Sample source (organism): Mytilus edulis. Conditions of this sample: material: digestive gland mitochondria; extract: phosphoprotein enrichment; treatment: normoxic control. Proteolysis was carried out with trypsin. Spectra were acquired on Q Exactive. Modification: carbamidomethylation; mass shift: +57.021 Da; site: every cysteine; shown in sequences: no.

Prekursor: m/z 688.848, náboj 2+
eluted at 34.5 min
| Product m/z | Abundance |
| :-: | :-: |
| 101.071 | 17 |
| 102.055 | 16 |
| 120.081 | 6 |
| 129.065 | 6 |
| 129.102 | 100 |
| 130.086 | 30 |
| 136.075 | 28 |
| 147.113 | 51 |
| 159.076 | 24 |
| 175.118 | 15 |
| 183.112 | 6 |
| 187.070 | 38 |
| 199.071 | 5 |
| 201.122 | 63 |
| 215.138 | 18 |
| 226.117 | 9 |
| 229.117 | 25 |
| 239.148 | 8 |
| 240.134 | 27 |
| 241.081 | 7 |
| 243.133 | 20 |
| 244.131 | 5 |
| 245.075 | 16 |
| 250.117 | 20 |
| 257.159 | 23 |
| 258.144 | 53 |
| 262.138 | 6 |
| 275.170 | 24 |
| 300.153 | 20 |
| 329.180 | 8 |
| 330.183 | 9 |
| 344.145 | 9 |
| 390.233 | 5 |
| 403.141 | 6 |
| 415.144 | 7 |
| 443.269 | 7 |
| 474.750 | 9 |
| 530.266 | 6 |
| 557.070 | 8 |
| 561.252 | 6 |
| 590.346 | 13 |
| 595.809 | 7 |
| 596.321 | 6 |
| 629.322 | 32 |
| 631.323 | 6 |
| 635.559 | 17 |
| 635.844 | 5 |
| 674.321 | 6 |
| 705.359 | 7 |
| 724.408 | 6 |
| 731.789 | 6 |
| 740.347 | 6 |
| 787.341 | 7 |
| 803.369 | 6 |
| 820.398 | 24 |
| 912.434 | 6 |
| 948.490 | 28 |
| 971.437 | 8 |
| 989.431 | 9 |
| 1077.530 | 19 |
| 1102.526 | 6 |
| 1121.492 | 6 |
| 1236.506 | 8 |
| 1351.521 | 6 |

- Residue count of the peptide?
  Residue count: 12.

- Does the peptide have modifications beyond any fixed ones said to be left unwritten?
  Negative.

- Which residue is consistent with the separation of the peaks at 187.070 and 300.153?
  Taking the difference yields 113.083, in agreement with leucine or isoleucine (L/I), residue mass 113.084.

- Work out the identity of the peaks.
  y1	147.113
y2	275.170
y5	590.346
y7	820.398
y8	948.490
y8(2+)	474.750
y9	1077.530
y10(2+)	595.809
y11(2+)	631.323
b2	187.070
b3	300.153
b7	787.341
b9	989.431
b10	1102.526
y1-18	129.102
y1-17	130.086
y2-18	257.159
y2-17	258.144
y7-17	803.369
y9-18(2+)	530.266
b9-18	971.437
a2	159.076
imm. Q	101.071
imm. E	102.055

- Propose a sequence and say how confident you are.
  1. DALEKDDTTIQK (99%)